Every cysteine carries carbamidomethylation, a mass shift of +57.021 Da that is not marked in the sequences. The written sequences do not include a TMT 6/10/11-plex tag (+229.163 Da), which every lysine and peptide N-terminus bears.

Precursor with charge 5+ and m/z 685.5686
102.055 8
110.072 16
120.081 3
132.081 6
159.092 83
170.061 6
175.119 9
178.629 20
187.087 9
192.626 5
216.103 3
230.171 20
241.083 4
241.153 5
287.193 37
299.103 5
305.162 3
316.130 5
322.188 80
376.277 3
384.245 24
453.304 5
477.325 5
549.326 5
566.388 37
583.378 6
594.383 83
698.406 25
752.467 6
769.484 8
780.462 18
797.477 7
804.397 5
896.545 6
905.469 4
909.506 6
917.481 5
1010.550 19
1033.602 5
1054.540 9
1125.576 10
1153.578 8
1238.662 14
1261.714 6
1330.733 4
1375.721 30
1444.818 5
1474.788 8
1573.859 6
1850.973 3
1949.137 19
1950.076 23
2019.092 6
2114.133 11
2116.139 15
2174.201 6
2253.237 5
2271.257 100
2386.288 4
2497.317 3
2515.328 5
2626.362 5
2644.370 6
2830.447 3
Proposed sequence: GPPLWEEDPGAKDVVHLDSEKDFR (0.99)
PTMs: only the fixed ones
Elemental formula: C146[13C]12H242N35[15N]3O46
Precursor mass error: -0.4 ppm
Matched intensity: 78%
Cleavages seen: 16 of 23
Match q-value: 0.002
Observed mass: 3422.807 Da
Residues whose order the peaks leave open: P3-L4, G10-D13, S19-D22
Interpreted peaks: immonium E at 102.055, immonium H at 110.072, immonium F at 120.081, immonium W at 159.092, y1 at 175.119, cleaved tag at 230.171, b1 at 287.193, y2-NH3 at 305.162, WE internal at 316.130, y2 at 322.188, b2 at 384.245, a3 at 453.304, a4 at 566.388, PGAK internal at 583.378, b4 at 594.383, PGAKD internal at 698.406, a5 at 752.467, b5 at 780.462, PGAKDV internal at 797.477, b6 at 909.506, b13-NH3++ at 917.481, y6 at 1010.550, y7 at 1125.576, b8 at 1153.578, y8 at 1238.662, y9 at 1375.721, y10 at 1474.788, y11 at 1573.859, b13 at 1850.973, y15 at 2174.201, y16-H2O at 2253.237, y16 at 2271.257, y17 at 2386.288, y18-H2O at 2497.317, y18 at 2515.328, y19-H2O at 2626.362, y19 at 2644.370, y20 at 2830.447

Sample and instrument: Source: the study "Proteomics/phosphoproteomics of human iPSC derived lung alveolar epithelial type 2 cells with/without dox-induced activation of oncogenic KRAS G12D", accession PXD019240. The sample material stems from Homo sapiens. Sample details: strain: iPSC line with NKX2-1 GFP and SFTPC tdTomato reporters; material: iPSC-derived alveolar epithelial type 2 cells; genotype: doxycycline-inducible KRAS G12D in AAVS1; extract: whole proteome; tmt mix: doxycycline vs vehicle. The protease here was trypsin. Analysis was carried out on Q Exactive HF-X. Peaks come from MaxQuant's processed lists, in which most multiply charged fragments are given as 1+.